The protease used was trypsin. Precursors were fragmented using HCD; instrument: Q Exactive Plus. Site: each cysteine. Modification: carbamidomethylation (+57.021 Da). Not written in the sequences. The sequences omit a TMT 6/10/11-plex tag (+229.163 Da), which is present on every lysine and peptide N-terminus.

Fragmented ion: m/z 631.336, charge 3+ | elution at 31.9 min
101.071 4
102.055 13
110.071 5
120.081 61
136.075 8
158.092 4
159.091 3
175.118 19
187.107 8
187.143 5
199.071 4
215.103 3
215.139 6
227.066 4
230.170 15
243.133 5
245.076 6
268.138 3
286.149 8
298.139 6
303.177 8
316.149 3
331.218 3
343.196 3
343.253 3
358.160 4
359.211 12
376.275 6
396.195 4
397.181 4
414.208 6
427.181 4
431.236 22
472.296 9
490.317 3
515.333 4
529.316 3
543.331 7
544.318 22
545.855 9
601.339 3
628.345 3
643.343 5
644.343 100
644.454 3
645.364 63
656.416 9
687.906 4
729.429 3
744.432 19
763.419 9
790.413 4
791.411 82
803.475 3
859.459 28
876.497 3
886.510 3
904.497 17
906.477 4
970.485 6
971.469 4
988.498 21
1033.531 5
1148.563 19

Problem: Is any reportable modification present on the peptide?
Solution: The answer is no.

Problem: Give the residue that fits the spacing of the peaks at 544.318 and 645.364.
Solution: A gap of 101.046 fits threonine (T), residue mass 101.048.

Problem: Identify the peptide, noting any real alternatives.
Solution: {"EIGDFLEDVTLQQR": "99%"}

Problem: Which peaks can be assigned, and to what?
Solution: y1 = 175.12, y2 = 303.18, y3 = 431.24, y4 = 544.32, y5 = 645.36, y6 = 744.43, y7 = 859.46, y8 = 988.50, b1 = 359.21, b2 = 472.30, b3 = 529.32, b4 = 644.34, b5 = 791.41, b6 = 904.50, b7 = 1033.53, b8 = 1148.56, y1-NH3 = 158.09, y2-NH3 = 286.15, y3-NH3 = 414.21, y5-NH3 = 628.35, y8-H2O = 970.49, y8-NH3 = 971.47, a1 = 331.22, a5 = 763.42, a6 = 876.50, int. DV-CO = 187.11, int. TL-CO = 187.14, int. DV = 215.10, int. TL = 215.14, int. ED-H2O = 227.07, int. LE = 243.13, int. ED = 245.08, int. DVT-H2O = 298.14, int. DVT = 316.15, int. TLQ = 343.20, int. LED = 358.16, imm(Q) = 101.07, imm(E) = 102.06, imm(F) = 120.08, intact tag = 230.17

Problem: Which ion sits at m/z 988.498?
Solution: The ion observed at m/z 988.498 is y8. It represents the last 8 residues (EDVTLQQR), charge 1+.

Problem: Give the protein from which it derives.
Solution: Ribosome biogenesis protein NOP53 (GLTSCR2, A0A8V0Y4X1), residues 143 to 156.

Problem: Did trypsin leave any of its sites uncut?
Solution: No.

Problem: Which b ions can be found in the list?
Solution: b1, b2, b3, b4, b5, b6, b7 and b8.